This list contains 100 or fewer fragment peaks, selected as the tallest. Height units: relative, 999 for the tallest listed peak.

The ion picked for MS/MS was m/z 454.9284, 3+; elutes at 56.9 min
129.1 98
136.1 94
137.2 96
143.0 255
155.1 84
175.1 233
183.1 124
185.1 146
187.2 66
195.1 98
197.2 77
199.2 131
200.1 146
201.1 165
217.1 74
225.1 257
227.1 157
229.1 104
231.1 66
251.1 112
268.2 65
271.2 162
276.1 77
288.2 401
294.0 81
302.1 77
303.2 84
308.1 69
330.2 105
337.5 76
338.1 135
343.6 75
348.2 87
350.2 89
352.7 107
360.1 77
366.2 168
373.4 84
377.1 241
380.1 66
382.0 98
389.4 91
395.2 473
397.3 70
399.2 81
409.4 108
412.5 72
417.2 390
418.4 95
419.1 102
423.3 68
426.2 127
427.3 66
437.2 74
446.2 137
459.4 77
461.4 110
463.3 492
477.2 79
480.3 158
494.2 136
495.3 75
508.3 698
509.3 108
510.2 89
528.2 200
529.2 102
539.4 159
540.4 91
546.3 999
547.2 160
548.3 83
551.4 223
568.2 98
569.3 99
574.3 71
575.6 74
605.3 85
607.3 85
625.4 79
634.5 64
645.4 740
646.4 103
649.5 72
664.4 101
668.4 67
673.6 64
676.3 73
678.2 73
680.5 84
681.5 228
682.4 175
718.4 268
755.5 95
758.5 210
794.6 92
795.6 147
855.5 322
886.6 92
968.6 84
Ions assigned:
y1 +R	175.1
y2 +L	288.2
y3 +E	417.2
y4 +E	546.3
y5 +V	645.4
y6 +L	758.5
y7 +P	855.5
y8 +L	968.6
y10++ +SH(+57.02)	625.4
b2 +IS	201.1
b3 +H(+57.02)	395.2
b4 +L	508.3
b5 +P	605.3
b5++	303.2
b6 +L	718.4
b7++ +V	409.4
y2-NH3	271.2
b2-H2O	183.1
a4	480.3
y3 isotope	418.4
b4 isotope	509.3
y4 isotope	547.2
y5 isotope	646.4
Leading candidate: ISH(+57.02)LPLVEELR
Estimated confidence: possible
Could also be: (+57.02)-ISHLPLVEELR (unlikely)
Too few site-determining ions to place the modification firmly.
Neutral mass: 1361.763 Da

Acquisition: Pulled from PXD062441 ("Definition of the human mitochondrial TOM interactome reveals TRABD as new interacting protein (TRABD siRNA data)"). The sample analysed here came from Homo sapiens. Sample details: strain: HEK293 Flp-In T-REx; material: whole cell lysate; medium: SILAC DMEM high glucose with 10% dialyzed FBS; time: 72 h after siRNA transfection; silac mix: TRABD siRNA versus non-targeting siRNA. Proteolysis was carried out with trypsin. Data were collected with HCD fragmentation on Orbitrap Ascend. MS2 resolution: low (0.5 m/z tolerance).